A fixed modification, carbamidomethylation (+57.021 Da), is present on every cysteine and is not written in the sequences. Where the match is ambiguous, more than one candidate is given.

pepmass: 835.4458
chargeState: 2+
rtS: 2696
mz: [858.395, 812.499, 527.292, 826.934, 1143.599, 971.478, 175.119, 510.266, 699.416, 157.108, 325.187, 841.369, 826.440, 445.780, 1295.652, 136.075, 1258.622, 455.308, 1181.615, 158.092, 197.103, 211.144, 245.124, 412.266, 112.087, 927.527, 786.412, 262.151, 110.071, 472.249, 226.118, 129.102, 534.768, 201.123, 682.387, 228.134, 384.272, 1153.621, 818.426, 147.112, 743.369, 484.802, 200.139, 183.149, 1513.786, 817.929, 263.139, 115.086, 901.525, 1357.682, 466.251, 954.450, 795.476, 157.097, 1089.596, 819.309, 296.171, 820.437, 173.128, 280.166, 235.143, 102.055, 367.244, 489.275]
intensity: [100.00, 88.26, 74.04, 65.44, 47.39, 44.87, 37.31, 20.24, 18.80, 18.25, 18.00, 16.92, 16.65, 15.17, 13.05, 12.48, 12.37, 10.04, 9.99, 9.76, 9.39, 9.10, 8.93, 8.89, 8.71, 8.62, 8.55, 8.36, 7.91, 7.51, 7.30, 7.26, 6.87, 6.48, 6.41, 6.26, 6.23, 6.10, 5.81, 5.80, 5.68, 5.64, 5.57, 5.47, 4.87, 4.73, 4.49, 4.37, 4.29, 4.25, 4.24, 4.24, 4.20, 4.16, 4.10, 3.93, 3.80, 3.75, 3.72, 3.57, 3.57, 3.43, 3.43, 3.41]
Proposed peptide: RGVVDSEDLPLNISR
Conf.: 50%
Not ruled out: RGVVDSEDIPLNLSR - 50%
Leucine and isoleucine cannot be told apart here.
Peaks accounted for for the leading candidate: 858.395 (b8), 812.499 (y7), 527.292 (b5), 826.934 (p-NH3(2+)), 1143.599 (y10), 971.478 (b9), 175.119 (y1), 510.266 (b5-NH3), 699.416 (y6), 157.108 (y1-H2O), 325.187 (internal PLN), 841.369 (b8-NH3), 826.440 (p-H2O(2+)), 1295.652 (b12), 1258.622 (y11), 1181.615 (b11), 158.092 (y1-NH3), 197.103 (b2-NH3), 211.144 (internal LP), 245.124 (y2-NH3), 412.266 (b4), 112.087 (imm R-NH3), 927.527 (y8), 262.151 (y2), 472.249 (y4-NH3), 129.102 (internal GV-CO), 534.768 (b10(2+)), 201.123 (internal IS), 682.387 (y6-NH3), 228.134 (internal LN), 384.272 (a4), 1153.621 (a11), 743.369 (b7), 200.139 (internal LN-CO), 183.149 (internal LP-CO), 1513.786 (y14), 1357.682 (y12), 954.450 (b9-NH3), 795.476 (y7-NH3), 157.097 (internal GV), 296.171 (b3-NH3), 173.128 (internal IS-CO), 102.055 (imm E), 489.275 (y4)

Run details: The sample was taken from Homo sapiens. Sample details: clinical group: histologically normal; time: adult; material: kidney; extract: SDS-PAGE gel protein fractionation; method: gel fractionation, LTQ Orbitrap Velos; fraction: 19. Fragmentation was carried out by HCD.